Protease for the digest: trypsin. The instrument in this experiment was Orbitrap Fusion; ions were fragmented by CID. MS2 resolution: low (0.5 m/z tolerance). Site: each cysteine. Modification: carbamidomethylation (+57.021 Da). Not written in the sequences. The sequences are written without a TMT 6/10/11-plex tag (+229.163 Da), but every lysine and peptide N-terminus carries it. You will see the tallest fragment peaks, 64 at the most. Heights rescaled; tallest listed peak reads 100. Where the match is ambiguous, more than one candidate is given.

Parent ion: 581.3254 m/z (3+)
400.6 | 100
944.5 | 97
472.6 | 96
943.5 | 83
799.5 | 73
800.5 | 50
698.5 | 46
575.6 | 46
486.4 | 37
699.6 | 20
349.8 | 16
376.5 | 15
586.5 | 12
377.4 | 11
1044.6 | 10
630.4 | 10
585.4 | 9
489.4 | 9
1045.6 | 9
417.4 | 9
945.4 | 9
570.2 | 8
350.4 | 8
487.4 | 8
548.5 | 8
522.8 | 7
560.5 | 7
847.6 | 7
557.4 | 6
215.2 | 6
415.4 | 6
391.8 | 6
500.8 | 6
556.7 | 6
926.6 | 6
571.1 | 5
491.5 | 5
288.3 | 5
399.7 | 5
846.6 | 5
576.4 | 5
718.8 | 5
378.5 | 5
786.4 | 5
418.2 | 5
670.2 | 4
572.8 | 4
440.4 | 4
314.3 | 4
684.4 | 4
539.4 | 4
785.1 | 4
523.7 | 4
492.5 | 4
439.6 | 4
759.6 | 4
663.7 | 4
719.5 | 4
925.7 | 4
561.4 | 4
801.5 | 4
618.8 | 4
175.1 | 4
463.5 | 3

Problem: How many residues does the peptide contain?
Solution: 14 amino acid residues.

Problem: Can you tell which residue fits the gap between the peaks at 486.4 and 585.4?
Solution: They sit 99.0 apart, and that matches valine (V) (residue mass 99.1).

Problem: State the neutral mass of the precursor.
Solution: Evaluating 3 × (m/z − 1.00728) gives 1740.954 Da.

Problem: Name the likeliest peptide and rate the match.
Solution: NAAVLTPSENVEIR
Chance of being right: 0.99
Lower-ranked matches: none in contention

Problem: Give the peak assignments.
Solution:
288.3	y2
349.8	b5^2
400.6	b6^2
415.4	b2
417.4	y3
472.6	y8^2
486.4	b3
487.4	b3 iso1
522.8	y9^2
575.6	p-18^3
585.4	b4
630.4	y5
698.5	b5
699.6	b5 iso1
759.6	y6
799.5	b6
846.6	y7
943.5	y8
1044.6	y9

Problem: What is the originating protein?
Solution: Obscurin (Obscn, A2AAJ9), residues 2456 to 2469.

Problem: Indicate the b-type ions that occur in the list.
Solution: b2, b3, b4, b5 and b6.